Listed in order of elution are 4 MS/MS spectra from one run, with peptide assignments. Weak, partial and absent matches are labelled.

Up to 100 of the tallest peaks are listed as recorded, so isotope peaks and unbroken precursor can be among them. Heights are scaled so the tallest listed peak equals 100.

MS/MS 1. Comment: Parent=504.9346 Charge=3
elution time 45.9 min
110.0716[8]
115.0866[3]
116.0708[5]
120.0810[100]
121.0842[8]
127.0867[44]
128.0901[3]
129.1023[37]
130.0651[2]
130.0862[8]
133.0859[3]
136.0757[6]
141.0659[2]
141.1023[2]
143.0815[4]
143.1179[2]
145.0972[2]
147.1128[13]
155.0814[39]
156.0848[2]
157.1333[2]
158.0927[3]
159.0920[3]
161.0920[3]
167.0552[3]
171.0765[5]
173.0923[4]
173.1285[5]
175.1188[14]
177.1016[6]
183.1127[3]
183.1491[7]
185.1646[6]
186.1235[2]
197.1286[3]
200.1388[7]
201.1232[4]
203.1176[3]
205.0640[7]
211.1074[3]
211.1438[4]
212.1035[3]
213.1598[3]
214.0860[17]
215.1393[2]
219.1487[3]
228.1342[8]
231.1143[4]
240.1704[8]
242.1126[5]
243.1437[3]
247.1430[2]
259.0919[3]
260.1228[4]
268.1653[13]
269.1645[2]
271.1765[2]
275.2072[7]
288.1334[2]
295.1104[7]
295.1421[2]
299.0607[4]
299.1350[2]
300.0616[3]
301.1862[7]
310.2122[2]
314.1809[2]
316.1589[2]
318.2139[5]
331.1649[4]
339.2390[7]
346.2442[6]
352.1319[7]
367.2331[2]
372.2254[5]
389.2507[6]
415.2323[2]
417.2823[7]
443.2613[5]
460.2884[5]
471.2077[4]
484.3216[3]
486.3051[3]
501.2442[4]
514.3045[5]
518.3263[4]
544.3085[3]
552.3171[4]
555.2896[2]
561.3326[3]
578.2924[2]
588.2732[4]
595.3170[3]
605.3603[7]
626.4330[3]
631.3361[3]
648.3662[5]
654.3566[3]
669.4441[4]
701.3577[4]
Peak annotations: y1 = 147.1128, y2 = 318.2139, y3 = 389.2507, y4 = 460.2884, y5 = 561.3326, y6 = 648.3662, b2 = 155.0814, b3 = 268.1653, b4 = 367.2331, b5 = 514.3045, y1-H2O = 129.1023, y1-NH3 = 130.0862, y2-NH3 = 301.1862, y3-NH3 = 372.2254, y4-NH3 = 443.2613, y5-NH3 = 544.3085, y6-NH3 = 631.3361, b7-CH4SO = 654.3566, a2 = 127.0867, a3 = 240.1704, a4 = 339.2390, a5 = 486.3051, AA-CO internal = 115.0866, AA internal = 143.0815, TA-CO internal = 145.0972, TA internal = 173.0923, PL-CO internal = 183.1491, LV-CO internal = 185.1646, M(ox)G internal = 205.0640, PL internal = 211.1438, LV internal = 213.1598, VF-CO internal = 219.1487, STA-H2O internal = 242.1126, AK(carb) internal = 243.1437, VF internal = 247.1430, STA internal = 260.1228, FM(ox) internal = 295.1104, PLV internal = 310.2122, AAK(carb) internal = 314.1809, FM(ox)G internal = 352.1319, TAAK(carb) internal = 415.2323, F immonium = 120.0810, F immonium 13C = 121.0842, a2 13C = 128.0901, b2 13C = 156.0848
Top candidate: GPLVFM(ox)GFSTAAK(carb)K
ID confidence: 90%
Also possible: none in contention
Theoretical neutral mass: 1511.7806 Da
Share of listed intensity explained: 65%
Observed mass: 1511.782 Da

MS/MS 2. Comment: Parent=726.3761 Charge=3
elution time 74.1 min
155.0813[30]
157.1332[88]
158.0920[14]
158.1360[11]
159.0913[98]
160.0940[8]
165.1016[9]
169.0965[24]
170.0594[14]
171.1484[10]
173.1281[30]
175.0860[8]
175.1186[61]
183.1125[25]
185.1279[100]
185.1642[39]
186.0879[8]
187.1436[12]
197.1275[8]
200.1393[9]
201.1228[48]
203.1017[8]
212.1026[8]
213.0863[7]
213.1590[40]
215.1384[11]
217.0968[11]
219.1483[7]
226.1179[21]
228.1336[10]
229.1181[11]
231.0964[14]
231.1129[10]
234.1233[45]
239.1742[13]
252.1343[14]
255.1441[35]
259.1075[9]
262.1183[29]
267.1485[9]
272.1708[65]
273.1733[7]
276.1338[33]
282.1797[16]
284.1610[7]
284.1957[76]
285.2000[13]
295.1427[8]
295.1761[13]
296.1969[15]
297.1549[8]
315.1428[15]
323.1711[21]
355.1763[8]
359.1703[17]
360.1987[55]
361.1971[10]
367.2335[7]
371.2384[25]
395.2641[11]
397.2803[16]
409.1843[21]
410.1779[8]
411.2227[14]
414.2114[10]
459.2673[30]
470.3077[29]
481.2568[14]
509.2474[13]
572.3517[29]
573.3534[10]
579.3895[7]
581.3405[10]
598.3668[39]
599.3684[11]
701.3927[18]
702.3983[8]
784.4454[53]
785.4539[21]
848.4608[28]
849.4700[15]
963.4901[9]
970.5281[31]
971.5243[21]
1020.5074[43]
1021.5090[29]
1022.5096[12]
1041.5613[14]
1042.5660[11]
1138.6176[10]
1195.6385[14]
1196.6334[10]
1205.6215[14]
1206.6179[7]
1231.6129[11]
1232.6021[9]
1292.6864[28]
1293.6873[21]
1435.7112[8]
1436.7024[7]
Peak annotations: y1 = 175.1186, y2 = 272.1708, y3 = 371.2384, y4 = 470.3077, y5 = 598.3668, y6 = 784.4454, y7 = 970.5281, y8 = 1041.5613, y9 = 1138.6176, y10 = 1195.6385, y11 = 1292.6864, b2 = 262.1183, b3 = 409.1843, y1-NH3 = 158.0920, y2-NH3 = 255.1441, y5-NH3 = 581.3405, a2 = 234.1233, GPA internal = 226.1179, PGP internal = 252.1343, VVP internal = 296.1969, PGPA internal = 323.1711, PAW internal = 355.1763, WQV internal = 414.2114, PGPAW internal = 509.2474, W immonium = 159.0913, W immonium 13C = 160.0940, y2 13C = 273.1733, y5 13C = 599.3684, y6 13C = 785.4539, y7 13C = 971.5243, y8 13C = 1042.5660, y10 13C = 1196.6334, y11 13C = 1293.6873
Top candidate: NFFQFTVPGPAWWQVVPR at M+1
ID confidence: 99%
Also possible: none in contention
Theoretical neutral mass: 2175.1054 Da
Share of listed intensity explained: 39%
Observed mass: 2176.106 Da (M+1 peak)

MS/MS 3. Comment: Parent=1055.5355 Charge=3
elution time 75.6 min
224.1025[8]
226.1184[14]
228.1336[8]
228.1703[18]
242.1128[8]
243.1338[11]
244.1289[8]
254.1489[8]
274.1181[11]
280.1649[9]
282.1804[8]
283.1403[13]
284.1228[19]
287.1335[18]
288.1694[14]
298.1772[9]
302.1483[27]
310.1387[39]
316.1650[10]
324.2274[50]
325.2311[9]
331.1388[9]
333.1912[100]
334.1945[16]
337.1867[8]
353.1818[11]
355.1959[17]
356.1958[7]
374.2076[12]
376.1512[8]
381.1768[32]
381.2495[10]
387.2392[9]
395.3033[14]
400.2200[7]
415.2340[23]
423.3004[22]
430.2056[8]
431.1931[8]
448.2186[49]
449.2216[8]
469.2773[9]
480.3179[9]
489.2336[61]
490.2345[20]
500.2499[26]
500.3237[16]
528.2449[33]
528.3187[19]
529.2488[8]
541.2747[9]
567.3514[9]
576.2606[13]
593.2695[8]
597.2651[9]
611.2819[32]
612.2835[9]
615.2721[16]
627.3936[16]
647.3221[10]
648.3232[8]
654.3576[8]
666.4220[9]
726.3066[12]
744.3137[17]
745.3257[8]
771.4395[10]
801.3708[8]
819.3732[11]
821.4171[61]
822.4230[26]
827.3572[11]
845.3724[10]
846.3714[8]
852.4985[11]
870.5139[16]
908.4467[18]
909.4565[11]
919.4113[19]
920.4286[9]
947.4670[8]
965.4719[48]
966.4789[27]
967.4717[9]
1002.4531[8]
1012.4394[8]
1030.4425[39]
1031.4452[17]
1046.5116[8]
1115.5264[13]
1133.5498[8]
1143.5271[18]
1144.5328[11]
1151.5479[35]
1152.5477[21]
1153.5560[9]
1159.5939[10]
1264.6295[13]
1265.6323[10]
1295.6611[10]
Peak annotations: y2 = 333.1912, y3 = 448.2186, y4 = 611.2819, y6 = 821.4171, y7 = 908.4467, y8 = 965.4719, y9 = 1151.5479, y10 = 1264.6295, b3 = 302.1483, b4 = 415.2340, b5 = 528.3187, b6 = 627.3936, b8 = 771.4395, b9 = 870.5139, y2-NH3 = 316.1650, y3-H2O = 430.2056, y3-NH3 = 431.1931, y4-H2O = 593.2695, y8-H2O = 947.4670, y9-H2O = 1133.5498, b9-H2O = 852.4985, a4 = 387.2392, a5 = 500.3237, GSP-H2O internal = 224.1025, VSG-H2O internal = 226.1184, GSP internal = 242.1128, VSG internal = 244.1289, GVP internal = 254.1489, SPL-H2O internal = 280.1649, PDA internal = 284.1228, TGQ internal = 287.1335, SPL internal = 298.1772, PPD internal = 310.1387, PLL internal = 324.2274, WGS internal = 331.1388, GSPL internal = 355.1959, PLY internal = 374.2076, PPDA internal = 381.1768, TGQL internal = 400.2200, PLYD internal = 489.2336, PPDAF internal = 528.2449, PLLVSG internal = 567.3514, PPDAFS internal = 615.2721, PLL internal 13C = 325.2311, y2 13C = 334.1945, GSPL internal 13C = 356.1958, y3 13C = 449.2216, PLYD internal 13C = 490.2345, PPDAF internal 13C = 529.2488, y4 13C = 612.2835, y6 13C = 822.4230, y7 13C = 909.4565, y8 13C = 966.4789, y9 13C = 1152.5477, y9 13C2 = 1153.5560, y10 13C = 1265.6323
Top candidate: GFPLLVSGVPPDAFSETGQLWGSPLYDWK at M+1
ID confidence: 98%
Also possible: none in contention
Theoretical neutral mass: 3162.5702 Da
Share of listed intensity explained: 68%
Observed mass: 3163.585 Da (M+1 peak)

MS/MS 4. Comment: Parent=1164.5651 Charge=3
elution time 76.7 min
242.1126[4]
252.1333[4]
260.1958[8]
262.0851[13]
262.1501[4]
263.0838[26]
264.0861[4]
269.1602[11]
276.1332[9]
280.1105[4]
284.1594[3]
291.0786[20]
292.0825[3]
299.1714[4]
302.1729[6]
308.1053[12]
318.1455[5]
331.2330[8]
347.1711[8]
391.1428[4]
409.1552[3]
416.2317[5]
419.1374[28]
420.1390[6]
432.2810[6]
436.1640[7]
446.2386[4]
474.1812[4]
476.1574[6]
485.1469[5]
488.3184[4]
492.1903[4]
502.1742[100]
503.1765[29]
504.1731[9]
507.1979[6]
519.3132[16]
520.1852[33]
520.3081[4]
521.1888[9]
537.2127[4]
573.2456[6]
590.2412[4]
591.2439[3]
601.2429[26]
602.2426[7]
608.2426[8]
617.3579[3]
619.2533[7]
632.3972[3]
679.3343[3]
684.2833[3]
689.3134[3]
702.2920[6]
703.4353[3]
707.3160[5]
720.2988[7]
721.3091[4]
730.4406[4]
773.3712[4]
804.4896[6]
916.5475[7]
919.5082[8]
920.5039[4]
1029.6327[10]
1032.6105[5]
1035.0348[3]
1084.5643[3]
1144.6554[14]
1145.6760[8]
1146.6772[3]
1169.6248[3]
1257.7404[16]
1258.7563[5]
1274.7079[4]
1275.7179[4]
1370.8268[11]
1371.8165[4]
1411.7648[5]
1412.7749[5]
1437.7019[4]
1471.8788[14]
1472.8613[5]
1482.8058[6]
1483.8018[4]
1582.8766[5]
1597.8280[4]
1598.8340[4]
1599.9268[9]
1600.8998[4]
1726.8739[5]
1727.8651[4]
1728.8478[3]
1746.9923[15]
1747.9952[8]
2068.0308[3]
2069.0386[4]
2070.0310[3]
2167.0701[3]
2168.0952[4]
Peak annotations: y2 = 260.1958, y3 = 331.2330, y4 = 432.2810, y5 = 519.3132, y6 = 632.3972, y7 = 703.4353, y8 = 804.4896, y9 = 919.5082, y11 = 1145.6760, y12 = 1274.7079, y13 = 1411.7648, y14 = 1482.8058, y15 = 1597.8280, y16 = 1726.8739, y19 = 2068.0308, b2 = 291.0786, b3 = 419.1374, b4 = 520.1852, b5 = 619.2533, b6 = 720.2988, b4-H2O = 502.1742, b5-H2O = 601.2429, b6-H2O = 702.2920, a2 = 263.0838, a3 = 391.1428, a4 = 492.1903, TC(cam) internal = 262.0851, FQ internal = 276.1332, C(cam)F-CO internal = 280.1105, TVT-H2O internal = 284.1594, QAV internal = 299.1714, TVT internal = 302.1729, C(cam)F internal = 308.1053, FQA internal = 347.1711, TC(cam)F internal = 409.1552, C(cam)FQ internal = 436.1640, FQAV internal = 446.2386, C(cam)FQA internal = 507.1979, TC(cam)FQ internal = 537.2127, a2 13C = 264.0861, b2 13C = 292.0825, b3 13C = 420.1390, b4-H2O 13C = 503.1765, b4 13C = 521.1888, b5-H2O 13C = 602.2426, y9 13C = 920.5039, y11 13C = 1146.6772, y12 13C = 1275.7179, y13 13C = 1412.7749, y14 13C = 1483.8018, y15 13C = 1598.8340, y16 13C = 1727.8651, y19 13C = 2069.0386, y19 13C2 = 2070.0310
Top candidate: C(pyrocam)FQTVTC(cam)FQAVVNNLEDAHELIDTAISTALK
ID confidence: 75%
Also possible: other, probability 25%
Observed mass: 3490.673 Da

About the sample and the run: The protease here was trypsin. Fragmentation type: HCD.